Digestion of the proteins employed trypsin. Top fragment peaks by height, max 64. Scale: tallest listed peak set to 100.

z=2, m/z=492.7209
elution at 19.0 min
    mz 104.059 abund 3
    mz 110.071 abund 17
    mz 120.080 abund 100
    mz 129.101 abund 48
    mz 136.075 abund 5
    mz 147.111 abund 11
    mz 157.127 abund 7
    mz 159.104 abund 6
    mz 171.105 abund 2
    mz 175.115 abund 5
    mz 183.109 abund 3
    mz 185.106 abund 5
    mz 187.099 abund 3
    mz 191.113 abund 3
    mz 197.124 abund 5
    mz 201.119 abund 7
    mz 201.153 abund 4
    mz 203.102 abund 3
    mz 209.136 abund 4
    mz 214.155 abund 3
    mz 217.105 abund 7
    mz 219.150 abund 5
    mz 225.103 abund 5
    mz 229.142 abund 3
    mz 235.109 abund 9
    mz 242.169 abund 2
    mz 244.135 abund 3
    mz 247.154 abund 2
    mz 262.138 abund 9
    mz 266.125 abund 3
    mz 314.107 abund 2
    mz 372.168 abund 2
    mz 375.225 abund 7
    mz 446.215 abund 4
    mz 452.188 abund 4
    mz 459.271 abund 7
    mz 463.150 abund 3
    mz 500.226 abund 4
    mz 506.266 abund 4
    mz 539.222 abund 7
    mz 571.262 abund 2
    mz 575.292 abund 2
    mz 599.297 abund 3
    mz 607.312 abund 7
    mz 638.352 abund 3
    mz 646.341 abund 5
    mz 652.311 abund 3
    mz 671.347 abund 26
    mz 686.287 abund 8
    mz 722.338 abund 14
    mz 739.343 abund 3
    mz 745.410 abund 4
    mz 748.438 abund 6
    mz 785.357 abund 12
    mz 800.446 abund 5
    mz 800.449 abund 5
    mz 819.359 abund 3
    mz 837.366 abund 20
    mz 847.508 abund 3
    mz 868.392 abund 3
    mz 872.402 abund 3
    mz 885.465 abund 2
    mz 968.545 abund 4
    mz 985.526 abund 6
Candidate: FDDTMLDK (very strong, 99%)
PTMs: none
Mass error: +0.3 ppm
Intensity explained: 48%
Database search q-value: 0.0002
Measured neutral mass: 983.427 Da
Residues whose order the peaks leave open: none
Peak assignments: 120.080 immonium F; 129.101 y(1)-H2O; 147.111 y(1); 235.109 a(2); 262.138 y(2); 375.225 y(3); 463.150 int(DDTM); 506.266 y(4); 607.312 y(5); 722.338 y(6); 819.359 y(7)-H2O; 837.366 y(7)